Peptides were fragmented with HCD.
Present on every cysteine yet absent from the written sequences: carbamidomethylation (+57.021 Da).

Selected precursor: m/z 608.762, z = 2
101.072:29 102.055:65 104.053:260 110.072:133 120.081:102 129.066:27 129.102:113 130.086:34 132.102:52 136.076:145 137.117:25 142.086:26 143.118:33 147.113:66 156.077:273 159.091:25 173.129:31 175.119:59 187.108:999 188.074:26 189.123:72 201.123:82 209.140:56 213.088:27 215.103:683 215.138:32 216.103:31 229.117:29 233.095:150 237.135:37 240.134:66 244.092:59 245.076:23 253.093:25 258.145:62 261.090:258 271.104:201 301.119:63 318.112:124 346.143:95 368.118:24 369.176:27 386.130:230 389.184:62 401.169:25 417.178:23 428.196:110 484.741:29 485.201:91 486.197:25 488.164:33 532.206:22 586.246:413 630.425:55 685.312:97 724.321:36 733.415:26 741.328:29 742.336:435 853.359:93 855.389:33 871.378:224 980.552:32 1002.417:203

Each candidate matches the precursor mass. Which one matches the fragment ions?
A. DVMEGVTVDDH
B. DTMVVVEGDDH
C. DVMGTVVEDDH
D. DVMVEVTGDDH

A, namely DVMEGVTVDDH. The b and y ions that match come to 12 for A, 3 for B, 7 for C and 7 for D.

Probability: 0.99
Peak identities: 187.11 [a2], 215.10 [b2], 742.34 [y7], 586.25 [y5], 156.08 [y1], 104.05 [M immonium], 261.09 [ME internal], 386.13 [y3], 871.38 [y8], 1002.42 [y9], 271.10 [y2], 233.10 [ME-CO internal], 110.07 [H immonium], 318.11 [MEG internal], 685.31 [y6], 346.14 [b3], 485.20 [y4], 201.12 [VT internal], 240.13 [GVT-H2O internal], 102.06 [E immonium], 258.15 [GVT internal], 724.32 [y7-H2O], 173.13 [VT-CO internal], 253.09 [y2-H2O], 368.12 [y3-H2O], 417.18 [VMEG internal], 532.21 [b5]